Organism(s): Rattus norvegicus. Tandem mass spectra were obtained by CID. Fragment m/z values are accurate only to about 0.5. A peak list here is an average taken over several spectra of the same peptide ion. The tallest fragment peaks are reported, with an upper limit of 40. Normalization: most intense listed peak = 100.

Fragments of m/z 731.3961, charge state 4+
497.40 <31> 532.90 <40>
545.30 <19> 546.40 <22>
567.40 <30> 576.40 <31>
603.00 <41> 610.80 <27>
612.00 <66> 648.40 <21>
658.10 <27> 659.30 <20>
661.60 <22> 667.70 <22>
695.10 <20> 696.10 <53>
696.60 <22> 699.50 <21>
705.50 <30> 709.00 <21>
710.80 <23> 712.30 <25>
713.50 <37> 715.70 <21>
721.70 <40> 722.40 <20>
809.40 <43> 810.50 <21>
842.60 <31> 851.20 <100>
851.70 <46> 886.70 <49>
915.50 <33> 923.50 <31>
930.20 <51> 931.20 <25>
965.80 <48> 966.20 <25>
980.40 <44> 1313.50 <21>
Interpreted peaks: y5 at 712.30, y7 +NP at 923.50, y8 +G at 980.40, y13^2+ at 696.60, y16^2+ +PVI at 851.20, y17^2+ +A at 886.70, y18^2+ +S at 930.20, y19^2+ +A at 965.80, b10^2+ at 497.40, b11^2+ +A at 532.90, b12^2+ +S at 576.40, b13^2+ +A at 612.00, b18^2+ at 851.70, b20^2+ +AG at 915.50, y6 or b8 at 809.40
Leading candidate: YPHLVAGALAASAPVIAVAGLGNPDQFFR
Match probability: 0.90
Next best: none in contention
Formula: C136H208N36O36; Monoisotopic mass: 2921.5552 Da; Cleavages seen: 10 of 28; Protein match: Dipeptidyl peptidase 2 (Dpp7, Q9EPB1); Residues: 185-213; Taxon: Rattus norvegicus; Order not fixed by the main ion series: Y1-A10, P14-I16, A17-V18, A19-G20, N23-P24, D25-R29